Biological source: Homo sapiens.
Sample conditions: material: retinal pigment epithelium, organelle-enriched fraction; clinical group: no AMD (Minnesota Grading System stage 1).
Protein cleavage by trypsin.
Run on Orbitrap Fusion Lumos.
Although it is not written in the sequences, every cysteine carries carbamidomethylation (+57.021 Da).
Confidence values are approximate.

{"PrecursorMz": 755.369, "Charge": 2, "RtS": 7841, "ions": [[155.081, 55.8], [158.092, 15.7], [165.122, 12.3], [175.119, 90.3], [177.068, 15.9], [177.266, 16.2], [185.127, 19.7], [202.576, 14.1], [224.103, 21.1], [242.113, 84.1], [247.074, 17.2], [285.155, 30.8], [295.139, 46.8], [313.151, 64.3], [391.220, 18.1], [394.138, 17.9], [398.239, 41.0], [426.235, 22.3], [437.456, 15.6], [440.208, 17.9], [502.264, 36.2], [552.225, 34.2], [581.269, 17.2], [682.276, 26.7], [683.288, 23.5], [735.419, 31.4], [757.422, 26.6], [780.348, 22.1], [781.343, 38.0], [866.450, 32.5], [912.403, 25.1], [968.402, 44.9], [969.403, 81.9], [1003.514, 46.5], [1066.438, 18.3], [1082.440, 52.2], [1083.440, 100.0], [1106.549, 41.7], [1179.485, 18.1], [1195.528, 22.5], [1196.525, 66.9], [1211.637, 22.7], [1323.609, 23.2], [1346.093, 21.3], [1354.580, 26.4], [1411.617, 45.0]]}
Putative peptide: MDFIHMAQFLTR
Estimated probability: 0.99
Modified residues: none; Formula: C68H104N18O17S2; Calculated mass: 1508.7268 Da; Matched intensity: 18%; Protein: TBC1 domain family member 14 (TBC1D14, Q9P2M4); Location: 633-644; Organism: Homo sapiens
Annotated peaks:
| m/z | ion |
|---|---|
| 158.092 | y(1)-NH3+ |
| 175.119 | y(1)+ |
| 247.074 | b(2)+ |
| 394.138 | b(3)+ |
| 502.264 | y(8)++ |
| 735.419 | y(6)+ |
| 866.450 | y(7)+ |
| 1003.514 | y(8)+ |